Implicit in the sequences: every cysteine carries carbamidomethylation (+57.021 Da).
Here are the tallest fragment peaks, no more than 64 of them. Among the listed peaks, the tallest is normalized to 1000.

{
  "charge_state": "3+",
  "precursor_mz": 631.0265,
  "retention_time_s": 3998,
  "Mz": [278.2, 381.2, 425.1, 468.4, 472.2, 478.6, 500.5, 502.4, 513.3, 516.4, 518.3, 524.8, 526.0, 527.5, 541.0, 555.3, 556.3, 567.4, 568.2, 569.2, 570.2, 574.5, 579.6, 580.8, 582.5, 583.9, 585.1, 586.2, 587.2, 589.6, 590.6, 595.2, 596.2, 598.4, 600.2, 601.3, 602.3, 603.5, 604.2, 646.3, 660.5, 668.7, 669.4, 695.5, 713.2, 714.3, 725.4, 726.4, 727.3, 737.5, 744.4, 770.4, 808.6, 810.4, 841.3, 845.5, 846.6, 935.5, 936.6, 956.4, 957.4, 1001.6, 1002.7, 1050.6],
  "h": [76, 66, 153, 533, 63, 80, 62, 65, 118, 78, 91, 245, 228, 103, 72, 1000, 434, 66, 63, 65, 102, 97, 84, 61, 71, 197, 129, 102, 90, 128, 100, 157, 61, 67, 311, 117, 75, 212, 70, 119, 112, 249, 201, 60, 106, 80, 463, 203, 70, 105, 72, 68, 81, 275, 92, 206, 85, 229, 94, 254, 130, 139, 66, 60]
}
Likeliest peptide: N(+0.98)GKEAVLQDPLGLPIIGR
Certainty: 90%
PTMs: deamidation on N1
Theoretical neutral mass: 1890.0575 Da
Intensity explained: 50%
Cleavages seen: 6 of 17
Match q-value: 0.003
Precursor neutral mass: 1890.058 Da
Annotated peaks:
278.2,y5++
468.4,y9++
518.3,b10-H2O++
527.5,b10++
555.3,y5
556.3,y5 isotope
583.9,b11++
600.2,b6
601.3,b6 isotope
603.5,b12-H2O++
646.3,y12++
725.4,y7
726.4,y7 isotope
841.3,b8
935.5,y9
936.6,y9 isotope
956.4,b9
957.4,b9 isotope
1050.6,y10

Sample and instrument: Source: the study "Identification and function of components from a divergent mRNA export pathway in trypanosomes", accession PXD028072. The specimen is from Trypanosoma cruzi Dm28c. Conditions of this sample: strain: Dm28c; genotype: wild type. Proteins were digested with trypsin. The mass spectrometer was LTQ Orbitrap XL ETD. Fragment tolerance: 0.5 m/z.